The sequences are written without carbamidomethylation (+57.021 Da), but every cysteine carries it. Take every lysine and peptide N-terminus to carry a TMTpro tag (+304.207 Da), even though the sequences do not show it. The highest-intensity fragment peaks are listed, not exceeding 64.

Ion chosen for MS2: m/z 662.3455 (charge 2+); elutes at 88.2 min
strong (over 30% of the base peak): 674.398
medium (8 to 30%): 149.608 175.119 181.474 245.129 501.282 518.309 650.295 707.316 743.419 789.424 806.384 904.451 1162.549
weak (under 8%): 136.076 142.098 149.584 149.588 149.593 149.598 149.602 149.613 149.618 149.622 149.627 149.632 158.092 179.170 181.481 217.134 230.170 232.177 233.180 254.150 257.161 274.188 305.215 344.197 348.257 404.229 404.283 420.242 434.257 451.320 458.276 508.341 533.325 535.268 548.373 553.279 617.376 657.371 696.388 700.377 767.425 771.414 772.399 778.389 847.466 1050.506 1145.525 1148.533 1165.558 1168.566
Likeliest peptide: DDN[Deamidated]GVPFVR
P(correct): 0.99
Calculated mass: 1322.6791 Da
Precursor mass error: -2.0 ppm
Bonds covered: 7 of 8
Peak labels: 158.09 y_1-NH3, 175.12 y_1, 217.13 PF-CO internal, 245.13 PF internal, 254.15 GVP internal, 257.16 y_2-NH3, 274.19 y_2, 305.22 intact tag, 344.20 VPF internal, 404.23 y_3-NH3, 420.24 b_1, 501.28 y_4-NH3, 518.31 y_4, 535.27 b_2, 617.38 y_5, 650.30 b_3, 657.37 y_6-NH3, 674.40 y_6, 707.32 b_4, 772.40 y_7-NH3, 778.39 a_5, 789.42 y_7, 806.38 b_5, 904.45 y_8, 1050.51 b_7

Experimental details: Species listed for the study: Homo sapiens and Mus musculus. The sample: run type: fraction series; material: hippocampus; tmt channels: wild type and Crbn knockout mice (4 each); fraction: 10. The peptides result from digestion with trypsin. Note that the data were acquired on Orbitrap Eclipse with HCD fragmentation.